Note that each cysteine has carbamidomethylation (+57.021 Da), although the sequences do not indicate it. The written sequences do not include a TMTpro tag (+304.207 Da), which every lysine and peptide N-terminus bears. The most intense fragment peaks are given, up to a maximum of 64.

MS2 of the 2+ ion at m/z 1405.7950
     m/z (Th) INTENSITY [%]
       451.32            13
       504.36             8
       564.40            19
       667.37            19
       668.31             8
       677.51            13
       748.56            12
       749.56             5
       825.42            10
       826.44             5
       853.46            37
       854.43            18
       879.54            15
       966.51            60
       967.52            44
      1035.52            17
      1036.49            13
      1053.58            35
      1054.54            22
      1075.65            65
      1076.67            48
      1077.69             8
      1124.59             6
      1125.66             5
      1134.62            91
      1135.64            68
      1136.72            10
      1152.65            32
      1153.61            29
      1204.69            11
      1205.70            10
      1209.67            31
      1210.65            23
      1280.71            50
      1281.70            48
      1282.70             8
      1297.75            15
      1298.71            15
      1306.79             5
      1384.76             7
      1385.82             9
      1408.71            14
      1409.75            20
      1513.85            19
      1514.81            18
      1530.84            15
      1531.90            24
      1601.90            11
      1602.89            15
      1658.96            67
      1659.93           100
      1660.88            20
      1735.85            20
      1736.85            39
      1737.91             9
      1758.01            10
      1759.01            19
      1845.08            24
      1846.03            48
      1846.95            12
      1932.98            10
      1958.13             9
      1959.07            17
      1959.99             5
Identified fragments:
451.32 y1
564.40 y2
677.51 y3
748.56 y4
879.54 y5
1075.65 y7
1204.69 y8
1530.84 y11
1601.90 y12
1658.96 y13
1758.01 y14
1845.08 y15
1958.13 y16
504.36 b2
667.37 b3
853.46 b4
966.51 b5
1053.58 b6
1152.65 b7
1209.67 b8
1280.71 b9
1408.71 b10
1735.85 b13
1384.76 y10-H2O
1385.82 y10-NH3
1513.85 y11-NH3
1035.52 b6-H2O
1134.62 b7-H2O
825.42 a4
1124.59 a7
668.31 b3 M+1
749.56 y4 M+1
854.43 b4 M+1
967.52 b5 M+1
1054.54 b6 M+1
1076.67 y7 M+1
1135.64 b7-H2O M+1
1153.61 b7 M+1
1205.70 y8 M+1
1210.65 b8 M+1
1281.70 b9 M+1
1514.81 y11-NH3 M+1
ID: AQYWLSVGAQPTEPVMAILK
Conf.: 99%
Modifications: only the fixed ones | Chemical formula: C118[13C]14H210N26[15N]4O34S | Calculated monoisotopic mass: 2809.5698 Da | Intensity explained: 72% | Bond coverage: 16 of 19 | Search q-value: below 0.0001 | Protein: Small ribosomal subunit protein bS16 (rpsP, A0A291QH74) | Species: Streptomyces formicae | Order not fixed by the main ion series: A1-Q2, P11-T12, P14-V15

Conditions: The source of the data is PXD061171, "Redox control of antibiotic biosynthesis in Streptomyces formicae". The sample derives from Streptomyces formicae. Experimental condition: material: whole-cell biomass; medium: SFM agar; time: 5 days growth. Digestion was done with trypsin. MS instrument: Orbitrap Eclipse | fragmentation: CID. Fragments were measured at unit resolution, so match them within 0.5 m/z.